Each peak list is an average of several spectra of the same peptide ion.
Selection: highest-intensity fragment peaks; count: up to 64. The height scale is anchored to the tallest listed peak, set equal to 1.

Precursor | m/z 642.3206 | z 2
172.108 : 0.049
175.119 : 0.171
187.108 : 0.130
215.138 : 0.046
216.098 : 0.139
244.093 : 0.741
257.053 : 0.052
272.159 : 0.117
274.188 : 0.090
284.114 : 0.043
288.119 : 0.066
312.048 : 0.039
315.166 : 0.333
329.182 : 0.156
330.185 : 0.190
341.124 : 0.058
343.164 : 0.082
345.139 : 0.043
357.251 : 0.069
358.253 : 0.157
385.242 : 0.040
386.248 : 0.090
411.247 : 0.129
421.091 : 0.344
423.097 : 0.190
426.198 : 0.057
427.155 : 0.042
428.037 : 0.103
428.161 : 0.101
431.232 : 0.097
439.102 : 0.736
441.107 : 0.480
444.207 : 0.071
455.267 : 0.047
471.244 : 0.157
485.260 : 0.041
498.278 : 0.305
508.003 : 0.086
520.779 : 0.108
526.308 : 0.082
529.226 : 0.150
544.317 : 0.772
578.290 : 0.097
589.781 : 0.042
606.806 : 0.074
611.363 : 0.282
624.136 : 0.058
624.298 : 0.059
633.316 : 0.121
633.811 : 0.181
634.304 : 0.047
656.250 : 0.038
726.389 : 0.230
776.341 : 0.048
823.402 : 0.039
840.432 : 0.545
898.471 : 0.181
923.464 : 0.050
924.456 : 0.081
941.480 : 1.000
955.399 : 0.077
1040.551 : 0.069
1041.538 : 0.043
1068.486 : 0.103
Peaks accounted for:
ion	m/z
y1	175.12
a3	216.10
b3	244.09
y2	274.19
a4	315.17
b4	343.16
y3	411.25
b5-18	426.20
b5	444.21
y8^2	471.24
y4	498.28
y9^2	520.78
y10^2	578.29
y11^2	606.81
y5	611.36
parent-18^2	633.32
parent-17^2	633.81
parent-17^2 13C	634.30
b7-17	656.25
y6	726.39
y7-17	823.40
y7	840.43
y8-18	923.46
y8-17	924.46
y8	941.48
y9	1040.55
y9 13C	1041.54
Peptide: AGDVTNDLSHVR
Probability: 99%
Other candidates: -
Modifications: none | Molecular formula: C52H86N18O20 | Theoretical neutral mass: 1282.6266 Da | Share of listed intensity explained: 50% | Bonds covered: 11 of 11 | Stretches of unproven order: none

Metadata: The biological source of the sample is Escherichia coli. Fragmentation mode: HCD.